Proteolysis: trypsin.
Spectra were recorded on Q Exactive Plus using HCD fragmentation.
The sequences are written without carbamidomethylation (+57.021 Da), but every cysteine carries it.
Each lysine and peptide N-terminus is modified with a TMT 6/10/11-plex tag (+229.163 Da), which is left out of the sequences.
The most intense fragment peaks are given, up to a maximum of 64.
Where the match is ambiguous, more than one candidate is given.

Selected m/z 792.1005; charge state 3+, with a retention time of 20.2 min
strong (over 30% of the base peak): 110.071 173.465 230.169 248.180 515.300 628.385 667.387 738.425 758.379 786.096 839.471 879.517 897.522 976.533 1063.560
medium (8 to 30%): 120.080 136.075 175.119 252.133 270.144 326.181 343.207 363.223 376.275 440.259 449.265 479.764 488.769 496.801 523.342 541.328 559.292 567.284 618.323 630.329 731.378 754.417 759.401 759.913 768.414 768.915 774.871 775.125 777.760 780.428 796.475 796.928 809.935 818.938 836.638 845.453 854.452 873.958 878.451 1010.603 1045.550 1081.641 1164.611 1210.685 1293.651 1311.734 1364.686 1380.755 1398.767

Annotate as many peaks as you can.
175.12  y1
343.21  y3
667.39  y6
738.43  y7
839.47  y8
976.53  y9
488.77  y9^2
1063.56  y10
1164.61  y11
1293.65  y12
1364.69  y13
873.96  y17^2
515.30  b3
628.39  b4
796.48  b6
897.52  b7
1010.60  b8
1081.64  b9
1210.69  b10
1311.73  b11
1398.77  b12
768.41  b13^2
818.94  b14^2
854.45  b15^2
326.18  y3-17
479.76  y9-18^2
1045.55  y10-18
879.52  b7-18
1380.76  b12-18
809.94  b14-18^2
845.45  b15-18^2
786.10  parent-18^3
252.13  int PAT-18
270.14  int PAT
110.07  immonium H
230.17  whole tag
768.92  b13^2 13C

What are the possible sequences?
* GVEIPATIAETSHTAPVQPAR (0.99)

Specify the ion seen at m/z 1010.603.
m/z 1010.603 = b8; the first 8 residues (GVEIPATI), charge 1+.